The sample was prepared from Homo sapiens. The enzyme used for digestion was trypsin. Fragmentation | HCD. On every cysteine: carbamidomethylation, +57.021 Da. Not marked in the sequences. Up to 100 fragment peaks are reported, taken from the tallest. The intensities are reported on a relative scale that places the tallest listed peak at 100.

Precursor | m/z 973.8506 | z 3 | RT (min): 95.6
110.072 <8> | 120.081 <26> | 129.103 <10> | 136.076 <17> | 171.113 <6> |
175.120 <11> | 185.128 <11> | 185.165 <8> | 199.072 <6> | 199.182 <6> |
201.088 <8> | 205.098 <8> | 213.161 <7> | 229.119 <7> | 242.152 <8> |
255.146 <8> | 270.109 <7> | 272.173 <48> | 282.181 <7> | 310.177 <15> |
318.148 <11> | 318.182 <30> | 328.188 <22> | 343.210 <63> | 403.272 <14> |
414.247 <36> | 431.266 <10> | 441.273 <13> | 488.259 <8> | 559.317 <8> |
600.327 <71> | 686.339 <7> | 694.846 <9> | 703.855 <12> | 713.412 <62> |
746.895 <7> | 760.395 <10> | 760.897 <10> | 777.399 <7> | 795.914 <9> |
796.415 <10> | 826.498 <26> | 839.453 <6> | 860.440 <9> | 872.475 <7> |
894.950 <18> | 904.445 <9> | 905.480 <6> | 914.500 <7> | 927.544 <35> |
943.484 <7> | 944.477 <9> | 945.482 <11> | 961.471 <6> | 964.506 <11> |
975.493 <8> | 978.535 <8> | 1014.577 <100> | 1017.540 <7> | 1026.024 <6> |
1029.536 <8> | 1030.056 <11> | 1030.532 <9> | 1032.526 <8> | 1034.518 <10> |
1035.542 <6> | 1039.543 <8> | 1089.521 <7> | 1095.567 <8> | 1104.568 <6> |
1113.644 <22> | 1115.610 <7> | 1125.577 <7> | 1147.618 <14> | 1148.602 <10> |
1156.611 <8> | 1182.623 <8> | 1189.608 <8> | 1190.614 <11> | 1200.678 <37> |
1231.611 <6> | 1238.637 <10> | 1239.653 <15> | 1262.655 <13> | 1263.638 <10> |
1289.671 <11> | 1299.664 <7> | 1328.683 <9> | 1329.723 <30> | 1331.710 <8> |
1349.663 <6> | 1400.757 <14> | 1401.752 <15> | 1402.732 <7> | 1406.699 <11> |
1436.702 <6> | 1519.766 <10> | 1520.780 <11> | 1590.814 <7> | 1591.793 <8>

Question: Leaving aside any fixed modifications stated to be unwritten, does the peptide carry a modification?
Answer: Modifications to report: none.

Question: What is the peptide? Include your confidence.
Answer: FGLIQSMKELDSGLAESVSTLIWAAPR
Assignment confidence: almost certain

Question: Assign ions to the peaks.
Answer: {"y1": 175.120, "y2": 272.173, "y3": 343.210, "y4": 414.247, "y5": 600.327, "y6": 713.412, "y7": 826.498, "y8": 927.544, "y9": 1014.577, "y10": 1113.644, "y11": 1200.678, "y12": 1329.723, "y13": 1400.757, "b2": 205.098, "b3": 318.182, "b4": 431.266, "b7": 777.399, "b10": 1147.618, "b11": 1262.655, "b13": 1406.699, "b13^2+": 703.855, "b14^2+": 760.395, "b15": 1590.814, "b15^2+": 795.914, "b16^2+": 860.440, "y2-NH3": 255.146, "b13-H2O^2+": 694.846, "b17-H2O^2+": 894.950, "b18-H2O^2+": 944.477, "a4": 403.272, "GL internal": 171.113, "LA internal": 185.128, "AE internal": 201.088, "LD internal": 229.119, "IQ internal": 242.152, "imm(F)": 120.081, "b14^2+ isotope": 760.897, "b15^2+ isotope": 796.415, "y13 isotope": 1401.752}

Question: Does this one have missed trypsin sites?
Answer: Missed sites: 1, after K8.